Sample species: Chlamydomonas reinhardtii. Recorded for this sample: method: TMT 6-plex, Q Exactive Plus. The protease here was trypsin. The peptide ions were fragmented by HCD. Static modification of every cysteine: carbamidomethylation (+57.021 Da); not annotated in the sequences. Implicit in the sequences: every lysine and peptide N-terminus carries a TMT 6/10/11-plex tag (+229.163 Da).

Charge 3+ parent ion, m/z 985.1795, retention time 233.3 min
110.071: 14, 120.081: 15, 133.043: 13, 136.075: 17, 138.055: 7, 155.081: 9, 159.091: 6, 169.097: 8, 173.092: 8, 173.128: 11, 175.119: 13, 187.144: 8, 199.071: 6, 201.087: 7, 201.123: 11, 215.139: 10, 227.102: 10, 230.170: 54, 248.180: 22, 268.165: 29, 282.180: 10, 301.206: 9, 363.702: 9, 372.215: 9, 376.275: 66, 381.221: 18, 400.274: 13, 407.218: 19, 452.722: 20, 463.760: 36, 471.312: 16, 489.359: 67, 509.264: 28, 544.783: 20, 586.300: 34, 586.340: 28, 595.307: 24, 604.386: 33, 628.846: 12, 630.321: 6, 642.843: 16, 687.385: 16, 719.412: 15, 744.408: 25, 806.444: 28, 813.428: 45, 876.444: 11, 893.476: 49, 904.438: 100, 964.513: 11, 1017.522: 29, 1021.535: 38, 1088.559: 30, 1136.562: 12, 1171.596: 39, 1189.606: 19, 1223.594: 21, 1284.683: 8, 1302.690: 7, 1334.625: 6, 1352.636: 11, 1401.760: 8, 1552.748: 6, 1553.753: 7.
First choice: AVADTGCLATLVSLESDGASSDDLK
Reliability: 90%
Elemental formula: C118[13C]8H211N29[15N]2O47S
Calculated mass: 2952.5003 Da
Precursor mass error: +5.5 ppm
Order not fixed by the main ion series: S13-L14
What each peak is:
110.071: 14 unknown, 120.081: 15 unknown, 133.043: 13 Imm-C(cam), 136.075: 17 unknown, 138.055: 7 unknown, 155.081: 9 internal AT-H2O, 159.091: 6 unknown, 169.097: 8 unknown, 173.092: 8 internal AT, 173.128: 11 internal SL-CO, 175.119: 13 unknown, 187.144: 8 internal TL-CO, 199.071: 6 unknown, 201.087: 7 unknown, 201.123: 11 internal SL, 215.139: 10 internal TL, 227.102: 10 unknown, 230.170: 54 tag ion, 248.180: 22 unknown, 268.165: 29 unknown, 282.180: 10 unknown, 301.206: 9 b1+, 363.702: 9 unknown, 372.215: 9 unknown, 376.275: 66 y1+, 381.221: 18 unknown, 400.274: 13 b2+, 407.218: 19 unknown, 452.722: 20 unknown, 463.760: 36 unknown, 471.312: 16 b3+, 489.359: 67 y2+, 509.264: 28 unknown, 544.783: 20 unknown, 586.300: 34 unknown, 586.340: 28 b4+, 595.307: 24 unknown, 604.386: 33 y3+, 628.846: 12 unknown, 630.321: 6 unknown, 642.843: 16 unknown, 687.385: 16 b5+, 719.412: 15 y4+, 744.408: 25 b6+, 806.444: 28 y5+, 813.428: 45 unknown, 876.444: 11 y6-NH3+, 893.476: 49 y6+, 904.438: 100 b7+, 964.513: 11 y7+, 1017.522: 29 b8+, 1021.535: 38 y8+, 1088.559: 30 b9+, 1136.562: 12 y9+, 1171.596: 39 b10-H2O+, 1189.606: 19 b10+, 1223.594: 21 y10+, 1284.683: 8 b11-H2O+, 1302.690: 7 b11+, 1334.625: 6 y11-H2O+, 1352.636: 11 y11+, 1401.760: 8 b12+, 1552.748: 6 y13+, 1553.753: 7 y13+ isotope.